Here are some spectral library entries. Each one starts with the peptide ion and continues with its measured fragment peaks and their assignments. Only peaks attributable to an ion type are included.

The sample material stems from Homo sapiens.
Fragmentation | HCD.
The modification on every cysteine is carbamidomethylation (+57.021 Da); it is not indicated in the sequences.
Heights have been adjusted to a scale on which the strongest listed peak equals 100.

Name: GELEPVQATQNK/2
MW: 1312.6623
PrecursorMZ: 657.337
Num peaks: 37
101.071 4 imm(Q)
102.055 13 imm(E)
129.102 20 y1-H2O
130.086 3 y1-NH3
147.112 10 y1
159.076 12 a2
169.133 13 PV-CO internal
187.071 46 b2
197.128 10 PV internal
215.139 10 EL-CO internal
228.132 2 VQ internal
243.134 29 EL internal
261.155 4 y2
272.162 10 a3
282.143 3 b3-H2O
300.155 37 b3
325.186 10 PVQ internal
340.188 2 LEP internal
389.214 2 y3
396.224 2 PVQA internal
401.203 7 a4
429.197 10 b4
443.243 27 y8²⁺
454.225 3 EPVQ internal
473.239 2 y4-NH3
490.259 12 y4
497.272 3 PVQAT internal
544.276 3 y5-NH3
561.297 7 y5
625.325 7 b6
672.330 12 y6-NH3
689.353 18 y6
788.423 3 y7
868.448 7 y8-NH3
885.478 100 y8
996.499 3 y9-H2O
1014.515 9 y9
ID confidence: 0.99

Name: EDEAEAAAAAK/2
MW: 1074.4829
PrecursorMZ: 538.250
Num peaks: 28
84.045 62 imm(E-H2O)
84.081 61 imm(K-NH3)
102.055 100 a1
129.102 66 y1-H2O
130.086 18 y1-NH3
147.113 39 y1
200.140 9 y2-H2O
214.119 20 AAA internal
217.081 21 a2
218.150 51 y2
227.066 83 b2-H2O
245.077 50 b2
272.125 18 AEA internal
285.156 22 AAAA internal
289.186 42 y3
343.162 17 AEAA internal
356.109 70 b3-H2O
360.225 45 y4
374.120 10 b3
427.145 20 b4-H2O
431.260 45 y5
502.298 92 y6
556.190 8 b5-H2O
613.331 20 y7-H2O
631.340 72 y7
702.379 53 y8
813.410 8 y9-H2O
831.423 15 y9
ID confidence: 0.99

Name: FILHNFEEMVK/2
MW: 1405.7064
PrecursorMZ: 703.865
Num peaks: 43
110.072 42 imm(H)
120.081 70 imm(F)
129.103 37 y1-H2O
130.087 34 y1-NH3
147.113 53 y1
199.182 10 IL-CO internal
223.156 12 LH-CO internal
227.176 8 IL internal
228.172 5 y2-H2O
233.166 100 a2
246.182 22 y2
249.123 4 FE-CO internal
251.151 31 LH internal
252.111 16 HN internal
261.161 59 b2
277.119 5 FE internal
365.194 6 LHN internal
374.244 5 b3
377.222 18 y3
406.162 7 FEE internal
483.310 12 a4
506.266 16 y4
511.304 15 b4
515.756 6 b8²⁺
516.255 6 b8²⁺ isotope
517.244 72 y8²⁺
520.204 8 NFEE internal
528.223 6 HNFE internal
565.278 3 y9-NH3²⁺
573.786 50 y9²⁺
625.346 15 b5
630.326 10 y10²⁺
635.307 11 y5
695.355 7 precursor-NH3²⁺
782.379 25 y6
879.397 6 y7-NH3
1030.501 42 b8
1033.481 56 y8
1133.553 7 a9
1144.520 3 b9-NH3
1146.565 42 y9
1161.550 26 b9
1260.622 8 b10
ID confidence: 0.99